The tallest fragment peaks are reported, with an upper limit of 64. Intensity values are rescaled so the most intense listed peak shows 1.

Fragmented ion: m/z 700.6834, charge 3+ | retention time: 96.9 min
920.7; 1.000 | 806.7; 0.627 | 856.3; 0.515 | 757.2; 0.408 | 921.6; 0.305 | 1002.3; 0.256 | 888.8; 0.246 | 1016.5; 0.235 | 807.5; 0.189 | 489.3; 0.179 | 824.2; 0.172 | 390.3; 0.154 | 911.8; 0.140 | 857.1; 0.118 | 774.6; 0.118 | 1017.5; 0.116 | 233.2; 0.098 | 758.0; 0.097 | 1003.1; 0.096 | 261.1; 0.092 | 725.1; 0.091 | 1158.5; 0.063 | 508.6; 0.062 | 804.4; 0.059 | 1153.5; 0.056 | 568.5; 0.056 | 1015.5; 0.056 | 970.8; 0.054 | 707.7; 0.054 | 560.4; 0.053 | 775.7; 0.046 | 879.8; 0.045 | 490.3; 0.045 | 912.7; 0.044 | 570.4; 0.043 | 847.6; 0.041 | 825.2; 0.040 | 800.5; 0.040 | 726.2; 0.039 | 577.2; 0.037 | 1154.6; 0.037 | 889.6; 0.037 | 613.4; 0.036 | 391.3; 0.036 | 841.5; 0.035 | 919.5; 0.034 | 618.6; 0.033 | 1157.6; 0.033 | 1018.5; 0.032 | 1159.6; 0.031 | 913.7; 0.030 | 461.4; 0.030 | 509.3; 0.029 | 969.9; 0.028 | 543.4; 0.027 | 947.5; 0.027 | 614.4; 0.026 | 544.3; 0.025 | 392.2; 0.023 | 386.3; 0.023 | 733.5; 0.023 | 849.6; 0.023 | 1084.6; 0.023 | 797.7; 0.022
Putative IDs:
1. PYEVVVLM[Oxidation]HPDASLEEQK | 99%
Chemical formula: C93H146N22O31S; Calculated mass: 2099.0245 Da; Bonds covered: 10 of 17; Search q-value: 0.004; From protein: Small ribosomal subunit protein bS6 (rpsF, Q6MRP3); Species: Bdellovibrio bacteriovorus; Residues whose order the peaks leave open: V6-L7, P10-D11, S13-K18
Fragment matches:
920.7; 1.000 (y16^2) | 806.7; 0.627 (y14^2) | 856.3; 0.515 (y15^2) | 757.2; 0.408 (y13^2) | 921.6; 0.305 (?) | 1002.3; 0.256 (y17^2) | 888.8; 0.246 (?) | 1016.5; 0.235 (y9) | 807.5; 0.189 (?) | 489.3; 0.179 (b4) | 824.2; 0.172 (?) | 390.3; 0.154 (b3) | 911.8; 0.140 (?) | 857.1; 0.118 (?) | 774.6; 0.118 (?) | 1017.5; 0.116 (y9 iso1) | 233.2; 0.098 (a2) | 758.0; 0.097 (?) | 1003.1; 0.096 (?) | 261.1; 0.092 (b2) | 725.1; 0.091 (?) | 1158.5; 0.063 (?) | 508.6; 0.062 (?) | 804.4; 0.059 (y7) | 1153.5; 0.056 (y10) | 568.5; 0.056 (?) | 1015.5; 0.056 (?) | 970.8; 0.054 (?) | 707.7; 0.054 (?) | 560.4; 0.053 (?) | 775.7; 0.046 (?) | 879.8; 0.045 (?) | 490.3; 0.045 (b4 iso1) | 912.7; 0.044 (?) | 570.4; 0.043 (b5-18) | 847.6; 0.041 (?) | 825.2; 0.040 (?) | 800.5; 0.040 (b7) | 726.2; 0.039 (?) | 577.2; 0.037 (?) | 1154.6; 0.037 (y10 iso1) | 889.6; 0.037 (?) | 613.4; 0.036 (?) | 391.3; 0.036 (b3 iso1) | 841.5; 0.035 (?) | 919.5; 0.034 (?) | 618.6; 0.033 (?) | 1157.6; 0.033 (?) | 1018.5; 0.032 (?) | 1159.6; 0.031 (?) | 913.7; 0.030 (?) | 461.4; 0.030 (?) | 509.3; 0.029 (?) | 969.9; 0.028 (?) | 543.4; 0.027 (?) | 947.5; 0.027 (b8) | 614.4; 0.026 (?) | 544.3; 0.025 (?) | 392.2; 0.023 (?) | 386.3; 0.023 (y3-18) | 733.5; 0.023 (y6) | 849.6; 0.023 (?) | 1084.6; 0.023 (b9) | 797.7; 0.022 (?)

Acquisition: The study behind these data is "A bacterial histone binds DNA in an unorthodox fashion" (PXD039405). Sample conditions: organism: Bdellovibrio bacteriovorus; material: cells; extract: sucrose gradient top fraction (soluble cytosolic proteins); method: LTQ Orbitrap Velos, CID, 120 min stepped gradient. The protease here was trypsin. Fragmentation = CID. Low-resolution MS/MS; allow 0.5 m/z on fragment masses.